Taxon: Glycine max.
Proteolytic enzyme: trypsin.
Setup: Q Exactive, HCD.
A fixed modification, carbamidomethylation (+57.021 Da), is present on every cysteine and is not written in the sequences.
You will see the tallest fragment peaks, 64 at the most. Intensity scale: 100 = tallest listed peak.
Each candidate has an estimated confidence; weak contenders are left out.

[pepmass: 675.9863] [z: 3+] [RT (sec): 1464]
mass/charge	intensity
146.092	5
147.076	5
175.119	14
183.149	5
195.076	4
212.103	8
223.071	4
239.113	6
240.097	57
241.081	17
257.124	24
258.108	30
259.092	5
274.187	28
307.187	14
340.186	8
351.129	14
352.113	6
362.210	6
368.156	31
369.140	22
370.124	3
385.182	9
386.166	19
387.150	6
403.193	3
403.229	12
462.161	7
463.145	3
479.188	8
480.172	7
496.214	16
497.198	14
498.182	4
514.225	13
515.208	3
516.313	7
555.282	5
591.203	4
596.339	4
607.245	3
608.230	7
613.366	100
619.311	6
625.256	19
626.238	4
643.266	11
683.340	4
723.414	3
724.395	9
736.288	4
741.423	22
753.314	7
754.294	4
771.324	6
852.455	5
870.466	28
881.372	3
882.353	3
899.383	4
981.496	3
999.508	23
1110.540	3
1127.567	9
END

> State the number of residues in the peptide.
Residues: 16.

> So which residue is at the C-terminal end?
R, that is, arginine.

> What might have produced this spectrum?
EQQQEQQQEEQPLEVR
Confidence: 99%

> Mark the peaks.
y1 = 175.12 | y2 = 274.19 | y3 = 403.23 | y4 = 516.31 | y5 = 613.37 | y5++ = 307.19 | y6 = 741.42 | y7 = 870.47 | y8 = 999.51 | y9 = 1127.57 | b2 = 258.11 | b3 = 386.17 | b4 = 514.23 | b5 = 643.27 | b6 = 771.32 | b7 = 899.38 | y5-NH3 = 596.34 | y6-H2O = 723.41 | y6-NH3 = 724.40 | y6-H2O++ = 362.21 | y7-H2O = 852.46 | y8-H2O = 981.50 | y9-NH3 = 1110.54 | y9-H2O++ = 555.28 | y10-H2O++ = 619.31 | y11-H2O++ = 683.34 | b2-H2O = 240.10 | b2-NH3 = 241.08 | b3-H2O = 368.16 | b3-NH3 = 369.14 | b4-H2O = 496.21 | b4-NH3 = 497.20 | b5-H2O = 625.26 | b5-NH3 = 626.24 | b6-H2O = 753.31 | b6-NH3 = 754.29 | b7-H2O = 881.37 | b7-NH3 = 882.35 | internal QQ = 257.12 | internal EE = 259.09 | internal PLE = 340.19 | internal QQQ = 385.18 | internal QEE = 387.15 | internal QQEE = 515.21

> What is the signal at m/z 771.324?
m/z 771.324 is due to b6, that is, the first 6 residues (EQQQEQ), charge 1+.

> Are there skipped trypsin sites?
There are none.

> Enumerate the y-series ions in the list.
y1, y2, y3, y4, y5, y6, y7, y8 and y9.